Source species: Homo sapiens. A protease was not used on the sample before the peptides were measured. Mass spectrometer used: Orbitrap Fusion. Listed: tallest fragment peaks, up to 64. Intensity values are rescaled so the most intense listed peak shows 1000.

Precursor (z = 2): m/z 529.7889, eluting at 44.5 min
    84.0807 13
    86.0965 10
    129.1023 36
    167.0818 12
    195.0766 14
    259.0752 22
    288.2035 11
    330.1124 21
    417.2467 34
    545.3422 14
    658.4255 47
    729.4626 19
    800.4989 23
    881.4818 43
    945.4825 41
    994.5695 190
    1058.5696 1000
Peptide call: [-17.0265]-QM[+15.9949]AAKLERL
Est. probability: 0.90
Error: +4.0 ppm
Bonds covered: 5 of 8
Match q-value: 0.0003
From protein: Stathmin (STMN1, P16949)
Residues: 115-123
Order not shown by the fragments: Q1-M2, K5-L6, R8-L9
Fragment annotation: 288.2035 is y2, 417.2467 is y3, 658.4255 is y5, 729.4626 is y6, 800.4989 is y7, 259.0752 is b2, 330.1124 is b3, 195.0766 is b2-64, 1058.5696 is p, 84.0807 is immonium K-17, 86.0965 is immonium L/I